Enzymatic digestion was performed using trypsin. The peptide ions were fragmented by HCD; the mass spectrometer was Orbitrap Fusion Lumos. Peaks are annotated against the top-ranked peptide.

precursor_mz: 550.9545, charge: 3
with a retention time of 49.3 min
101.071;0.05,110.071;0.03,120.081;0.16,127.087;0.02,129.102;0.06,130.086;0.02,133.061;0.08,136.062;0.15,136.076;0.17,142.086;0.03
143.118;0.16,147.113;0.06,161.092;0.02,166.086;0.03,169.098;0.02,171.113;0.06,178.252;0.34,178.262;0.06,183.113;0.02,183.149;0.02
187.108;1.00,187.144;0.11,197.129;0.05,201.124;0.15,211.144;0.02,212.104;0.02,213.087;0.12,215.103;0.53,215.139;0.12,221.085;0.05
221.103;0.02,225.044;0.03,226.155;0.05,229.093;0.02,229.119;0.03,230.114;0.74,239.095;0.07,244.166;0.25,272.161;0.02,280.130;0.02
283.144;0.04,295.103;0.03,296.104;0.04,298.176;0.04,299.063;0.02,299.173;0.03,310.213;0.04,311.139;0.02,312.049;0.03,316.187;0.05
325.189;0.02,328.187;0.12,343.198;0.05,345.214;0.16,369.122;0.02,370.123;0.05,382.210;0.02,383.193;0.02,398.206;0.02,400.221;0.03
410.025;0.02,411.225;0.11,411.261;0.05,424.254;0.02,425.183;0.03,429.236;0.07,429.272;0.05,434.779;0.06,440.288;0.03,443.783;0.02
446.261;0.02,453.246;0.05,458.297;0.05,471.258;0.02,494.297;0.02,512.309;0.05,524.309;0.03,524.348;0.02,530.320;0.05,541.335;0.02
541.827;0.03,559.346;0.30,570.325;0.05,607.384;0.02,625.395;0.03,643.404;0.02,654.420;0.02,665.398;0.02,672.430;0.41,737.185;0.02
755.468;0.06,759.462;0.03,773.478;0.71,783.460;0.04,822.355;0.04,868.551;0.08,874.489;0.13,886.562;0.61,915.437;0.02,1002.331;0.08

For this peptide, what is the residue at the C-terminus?
The residue is asparagine (N).

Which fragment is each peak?
ion	m/z
y1	133.061
y2	230.114
y3	343.198
b2	171.113
b3	299.173
b4	400.221
b5	471.258
b6	570.325
y2-H2O	212.104
y2-NH3	213.087
y3-H2O	325.189
b4-H2O	382.210
b4-NH3	383.193
b5-H2O	453.246
b7-H2O	665.398
a2	143.118
immonium Q	101.071
immonium F	120.081
immonium Y	136.076

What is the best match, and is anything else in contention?
#1 GLQTAVLSNNFYLPN	very high

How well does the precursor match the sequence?
Theory gives m/z 550.9544; the error is then +0.2 ppm.